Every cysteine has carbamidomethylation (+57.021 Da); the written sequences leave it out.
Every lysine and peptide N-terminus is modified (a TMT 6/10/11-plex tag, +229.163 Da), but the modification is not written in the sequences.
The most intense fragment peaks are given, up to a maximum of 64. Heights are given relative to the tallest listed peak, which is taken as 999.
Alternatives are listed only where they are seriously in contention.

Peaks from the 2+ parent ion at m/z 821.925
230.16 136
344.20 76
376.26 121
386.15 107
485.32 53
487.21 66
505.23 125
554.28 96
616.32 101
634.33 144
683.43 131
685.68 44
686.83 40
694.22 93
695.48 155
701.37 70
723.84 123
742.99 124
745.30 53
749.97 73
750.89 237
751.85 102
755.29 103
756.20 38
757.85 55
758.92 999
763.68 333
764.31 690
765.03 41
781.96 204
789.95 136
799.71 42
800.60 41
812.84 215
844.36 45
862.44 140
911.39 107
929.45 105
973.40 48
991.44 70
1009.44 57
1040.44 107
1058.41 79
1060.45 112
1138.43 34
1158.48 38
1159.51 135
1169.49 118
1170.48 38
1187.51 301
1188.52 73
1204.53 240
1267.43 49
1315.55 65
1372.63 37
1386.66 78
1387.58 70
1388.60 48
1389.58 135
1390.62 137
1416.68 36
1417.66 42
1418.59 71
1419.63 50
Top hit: RVS(ph)EVEEEK
Conf.: 99%
Alternatives: none found
PTMs: phosphorylation on S3 | Elemental formula: C61[13C]8H118N15[15N]2O26P | Monoisotopic mass: 1641.8381 Da | Protein: U4/U6.U5 tri-snRNP-associated protein 1 (SART1, O43290)
Marked peaks:
ion	m/z
y1	376.26
b1	386.15
b2	485.32
y2	505.23
b3-H3PO4	554.28
y3-H2O	616.32
y3 or b3-H2O	634.33
b4-H3PO4	683.43
y4-H2O	745.30
b4-NH3	764.31
precursor-H2O++	812.84
y5-H2O	844.36
y5	862.44
b6-H3PO4	911.39
y6-H2O	973.40
b6	1009.44
b7-H3PO4	1040.44
y7-H3PO4	1060.45
b7	1138.43
y7	1158.48
y8-H3PO4	1159.51
b8-H3PO4	1169.49
b8-H3PO4 M+1	1170.48
b8	1267.43

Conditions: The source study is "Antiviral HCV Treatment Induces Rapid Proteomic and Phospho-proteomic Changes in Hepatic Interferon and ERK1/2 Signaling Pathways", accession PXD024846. The biological material was derived from Homo sapiens. Experimental condition: material: liver biopsy; clinical group: chronic hepatitis C virus infection; treatment: before and after direct-acting antiviral therapy mixed in TMT plex. The peptides were measured on Orbitrap Fusion. The fragment scans are low resolution (about ±0.5 m/z).